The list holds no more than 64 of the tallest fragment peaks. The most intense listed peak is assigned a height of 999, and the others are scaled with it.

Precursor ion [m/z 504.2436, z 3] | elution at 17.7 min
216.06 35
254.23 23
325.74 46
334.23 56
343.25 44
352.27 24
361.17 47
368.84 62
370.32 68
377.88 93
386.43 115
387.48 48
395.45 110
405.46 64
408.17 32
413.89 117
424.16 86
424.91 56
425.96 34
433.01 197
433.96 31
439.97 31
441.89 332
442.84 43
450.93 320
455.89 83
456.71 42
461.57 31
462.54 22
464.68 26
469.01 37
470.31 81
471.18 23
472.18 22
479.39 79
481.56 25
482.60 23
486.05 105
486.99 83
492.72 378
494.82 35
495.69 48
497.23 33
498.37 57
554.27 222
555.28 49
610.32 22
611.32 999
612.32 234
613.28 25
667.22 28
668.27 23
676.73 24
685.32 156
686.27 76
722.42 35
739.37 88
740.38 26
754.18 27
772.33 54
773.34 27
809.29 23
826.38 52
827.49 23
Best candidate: ASSHSSQSQGGGSVTK(+6)
Estimated confidence: 99%
Alternative assignments: none
Modifications: a heavy SILAC label on K16
Monoisotopic mass: 1509.7115 Da
Error: -1.7 ppm
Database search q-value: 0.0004
Annotation: 254.23 y2, 370.32 y8++, 377.88 b8-H2O++, 413.89 y9++, 441.89 b9-H2O++, 450.93 b9++, 470.31 b10-H2O++ or b5, 497.23 y5, 554.27 y6, 555.28 y6 isotope, 611.32 y7, 612.32 y7 isotope, 667.22 b7-H2O, 685.32 b7, 686.27 b7 isotope, 739.37 y8, 740.38 y8 isotope, 772.33 b8, 773.34 b8 isotope, 826.38 y9, 827.49 y9 isotope

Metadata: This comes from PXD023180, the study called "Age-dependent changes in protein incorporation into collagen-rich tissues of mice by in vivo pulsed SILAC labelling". Species: Mus musculus. Bone/cartilage: DTT/IAA, 4 M GuHCl, trypsin; plasma and cryomilled skin: urea/SDS extraction, methanol/chloroform precipitation, trypsin; C18 SPE. Nano-LC (50 cm EASY-Spray, 60 min gradient) on Orbitrap Fusion Lumos or Q Exactive HF. Conditions of this sample: treatment: pulsed SILAC heavy lysine diet. The digestion used trypsin. MS2 fragmentation method: CID. Fragment m/z values are accurate only to about 0.5.